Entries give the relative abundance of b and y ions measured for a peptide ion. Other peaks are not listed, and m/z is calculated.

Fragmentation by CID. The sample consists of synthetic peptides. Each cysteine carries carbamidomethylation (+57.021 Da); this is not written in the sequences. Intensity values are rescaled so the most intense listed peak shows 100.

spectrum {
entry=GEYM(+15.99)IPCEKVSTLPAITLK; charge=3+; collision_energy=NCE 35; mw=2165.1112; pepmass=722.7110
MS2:
(778.9395 : 100) [y14^2+]|(642.4185 : 55) [y6]|(762.8573 : 32) [b13^2+]|(610.2542 : 24) [b5]
(835.4815 : 21) [y15^2+]|(612.2754 : 20) [b10^2+]|(943.5823 : 20) [y9]|(908.9992 : 19) [y16^2+]
(990.5309 : 16) [y17^2+]|(655.7914 : 15) [b11^2+]|(856.5502 : 14) [y8]|(755.5026 : 11) [y7]
(706.3152 : 7) [b12^2+]|(497.1701 : 6) [b4]|(585.8765 : 5) [y11^2+]|(650.3978 : 4) [y12^2+]
(707.3069 : 4) [b6]|(730.4131 : 3) [y13^2+]|(996.3801 : 3) [b8]|(1010.5101 : 3) [b18^2+]
(1042.6506 : 3) [y10]|(321.7129 : 2) [y6^2+]|(350.1347 : 2) [b3]|(545.3657 : 2) [y5]
(562.7412 : 2) [b9^2+]|(811.3837 : 2) [b14^2+]|(903.4443 : 2) [b16^2+]|(361.2445 : 1) [y3]
(472.2948 : 1) [y9^2+]|(846.9022 : 1) [b15^2+]|(867.3375 : 1) [b7]|(953.9681 : 1) [b17^2+]
(1124.4751 : 1) [b9]|(1223.5435 : 1) [b10]
}

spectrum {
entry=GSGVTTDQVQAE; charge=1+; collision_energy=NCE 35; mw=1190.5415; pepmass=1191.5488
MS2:
(1044.4956 : 100) [b11]|(845.4000 : 71) [b9]|(973.4585 : 61) [b10]|(746.3315 : 20) [b8]
(891.4054 : 19) [y8]|(1047.4952 : 13) [y10]|(574.2831 : 8) [y5]|(790.3577 : 7) [y7]
(990.4738 : 7) [y9]|(618.2729 : 5) [b7]|(689.3101 : 5) [y6]|(446.2245 : 4) [y4]
(503.2460 : 2) [b6]|(1134.5273 : 2) [y11]|(347.1561 : 1) [y3]
}

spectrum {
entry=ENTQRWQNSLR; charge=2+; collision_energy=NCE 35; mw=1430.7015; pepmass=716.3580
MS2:
(651.8367 : 100) [y10^2+]|(803.4158 : 41) [y6]|(943.4380 : 18) [b7]|(1257.5970 : 17) [b10]
(617.3365 : 16) [y5]|(489.2780 : 14) [y4]|(629.3002 : 13) [b5]|(594.8152 : 9) [y9^2+]
(472.2227 : 8) [b7^2+]|(544.2914 : 7) [y8^2+]|(815.3795 : 6) [b6]|(1057.4810 : 6) [b8]
(1144.5131 : 6) [b9]|(375.2350 : 5) [y3]|(288.2030 : 4) [y2]|(572.7601 : 3) [b9^2+]
(309.1719 : 2) [y5^2+]|(473.1991 : 2) [b4]|(480.2621 : 2) [y7^2+]|(315.1537 : 1) [b5^2+]
}

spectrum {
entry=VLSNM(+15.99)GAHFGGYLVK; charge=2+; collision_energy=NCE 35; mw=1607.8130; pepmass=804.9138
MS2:
(698.8375 : 100) [y13^2+]|(783.4399 : 51) [y7]|(920.4988 : 40) [y8]|(1048.5575 : 30) [y10]
(636.3715 : 27) [y6]|(1462.7147 : 22) [b14]|(655.3215 : 20) [y12^2+]|(731.8610 : 20) [b14^2+]
(973.4560 : 18) [b9]|(1363.6464 : 18) [b13]|(755.3796 : 17) [y14^2+]|(1030.4774 : 17) [b10]
(682.3268 : 16) [b13^2+]|(1250.5623 : 16) [b12]|(625.7848 : 14) [b12^2+]|(826.3876 : 13) [b8]
(1396.6678 : 10) [y13]|(991.5359 : 9) [y9]|(579.3501 : 8) [y5]|(598.3000 : 8) [y11^2+]
(1195.5929 : 8) [y11]|(522.3286 : 7) [y4]|(689.3287 : 6) [b7]|(1087.4989 : 6) [b11]
(359.2653 : 5) [y3]|(561.2701 : 5) [b5]|(460.7531 : 4) [y8^2+]|(544.2531 : 4) [b11^2+]
(618.2916 : 4) [b6]|(246.1812 : 3) [y2]|(487.2317 : 3) [b9^2+]|(496.2716 : 3) [y9^2+]
(392.2236 : 2) [y7^2+]|(414.2347 : 2) [b4]|(515.7424 : 2) [b10^2+]|(524.7823 : 2) [y10^2+]
(1309.6357 : 2) [y12]|(300.1918 : 1) [b3]
}

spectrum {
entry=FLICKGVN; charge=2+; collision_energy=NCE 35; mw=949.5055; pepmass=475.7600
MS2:
(690.3604 : 100) [y6]|(261.1598 : 43) [b2]|(577.2762 : 38) [y5]|(345.6838 : 10) [y6^2+]
(417.2456 : 9) [y4]|(374.2438 : 7) [b3]|(803.4444 : 4) [y7]|(402.2258 : 3) [y7^2+]
(534.2745 : 3) [b4]
}

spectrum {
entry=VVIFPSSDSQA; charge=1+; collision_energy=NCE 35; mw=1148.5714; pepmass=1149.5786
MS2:
(691.2893 : 100) [y7]|(838.3577 : 95) [y8]|(1060.5310 : 52) [b10]|(951.4418 : 31) [y9]
(845.4404 : 12) [b8]|(932.4724 : 11) [b9]|(643.3813 : 4) [b6]|(730.4134 : 3) [b7]
(459.2966 : 2) [b4]|(507.2045 : 1) [y5]
}